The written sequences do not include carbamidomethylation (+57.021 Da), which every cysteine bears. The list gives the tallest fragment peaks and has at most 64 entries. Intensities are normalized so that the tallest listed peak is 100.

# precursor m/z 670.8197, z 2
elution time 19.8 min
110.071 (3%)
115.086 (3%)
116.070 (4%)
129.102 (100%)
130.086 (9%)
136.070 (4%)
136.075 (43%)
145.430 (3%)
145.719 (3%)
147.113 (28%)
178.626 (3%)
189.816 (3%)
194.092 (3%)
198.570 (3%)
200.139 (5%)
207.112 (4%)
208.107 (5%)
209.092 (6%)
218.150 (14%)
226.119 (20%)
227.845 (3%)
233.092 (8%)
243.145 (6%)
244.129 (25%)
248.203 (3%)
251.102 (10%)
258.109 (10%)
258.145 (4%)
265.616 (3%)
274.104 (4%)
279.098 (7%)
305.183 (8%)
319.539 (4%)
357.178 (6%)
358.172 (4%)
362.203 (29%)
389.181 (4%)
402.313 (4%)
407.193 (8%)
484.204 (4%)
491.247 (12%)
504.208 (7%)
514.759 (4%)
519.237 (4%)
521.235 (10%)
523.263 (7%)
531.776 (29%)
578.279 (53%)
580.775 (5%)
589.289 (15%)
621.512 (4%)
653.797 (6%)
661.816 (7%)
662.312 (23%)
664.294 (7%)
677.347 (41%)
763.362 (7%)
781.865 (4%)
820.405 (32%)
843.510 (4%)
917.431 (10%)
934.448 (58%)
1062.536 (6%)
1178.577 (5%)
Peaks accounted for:
y1 +K: 147.113
y2 +A: 218.150
y3 +S: 305.183
y4 +G: 362.203
y5 +E: 491.247
y6 +S: 578.279
y7 +V: 677.347
y8 +E[Methyl]: 820.405
y9 +N: 934.448
y10 +K: 1062.536
y10++: 531.776
y11++ +D: 589.289
b2 +YD: 279.098
b3 +K: 407.193
b4 +N: 521.235
b5 +E[Methyl]: 664.294
b6 +V: 763.362
y1-H2O: 129.102
y1-NH3: 130.086
y2-H2O: 200.139
y10-NH3++: 523.263
y11-NH3++: 580.775
b3-H2O: 389.181
b4-NH3: 504.208
a2: 251.102
parent-H2O++: 661.816
parent-NH3++: 662.312
int(KN): 243.145
int(DK): 244.129
int(NE[Methyl]): 258.109
int(SEG): 274.104
int(NE[Methyl]V): 357.178
int(DKN): 358.172
immonium Y: 136.075
Best hit: YDKNE[Methyl]VSEGSAK
Conf.: strong, 90%
Formula: C56H89N15O23; Calculated monoisotopic mass: 1339.6256 Da; Precursor mass error: -0.5 ppm; Matched intensity: 81%; Backbone bonds with an ion: 11 of 11; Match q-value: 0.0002; Protein: PorT family protein (CUC04_04365, A0A2G9IFZ3); Protein positions: 161-172; Taxon: Prevotella intermedia

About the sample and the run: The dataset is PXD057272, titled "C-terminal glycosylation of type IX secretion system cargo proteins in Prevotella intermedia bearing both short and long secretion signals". Organism: Prevotella intermedia ATCC 25611 = DSM 20706. Recorded for this sample: strain: ATCC 25611; medium: brain-heart infusion and tryptic soy broth with hemin, vitamin K and cysteine; time: 24 h growth. The protein sample was treated with trypsin for digestion. Acquisition was done on Orbitrap Fusion Lumos.